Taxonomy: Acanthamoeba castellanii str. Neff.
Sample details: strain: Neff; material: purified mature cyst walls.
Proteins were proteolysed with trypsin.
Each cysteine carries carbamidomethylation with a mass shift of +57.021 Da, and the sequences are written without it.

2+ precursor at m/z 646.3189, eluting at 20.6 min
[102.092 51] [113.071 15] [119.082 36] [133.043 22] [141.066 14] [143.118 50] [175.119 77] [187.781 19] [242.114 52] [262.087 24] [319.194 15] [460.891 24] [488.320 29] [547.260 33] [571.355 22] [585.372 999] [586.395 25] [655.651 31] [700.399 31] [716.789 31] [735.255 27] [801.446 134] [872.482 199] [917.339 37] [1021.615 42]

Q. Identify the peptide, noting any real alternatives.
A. GTTCATDPVTLR (99%)

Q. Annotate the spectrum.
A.
imm. C(cam)	133.043
b(2)-H2O	141.066
y(1)	175.119
b(3)-H2O	242.114
int TC	262.087
y(4)	488.320
y(5)	585.372
y(6)	700.399
y(7)	801.446
y(8)	872.482

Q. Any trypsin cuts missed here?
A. Zero.

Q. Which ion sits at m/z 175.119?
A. The signal at m/z 175.119 is annotated y(1): the last residue (R), charge 1+.

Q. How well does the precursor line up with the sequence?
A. That is an error of -0.4 ppm, since the calculated m/z is 646.3192.

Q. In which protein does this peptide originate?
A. Zinc finger protein (ACA1_066080, L8GXW3), residues 19 to 30.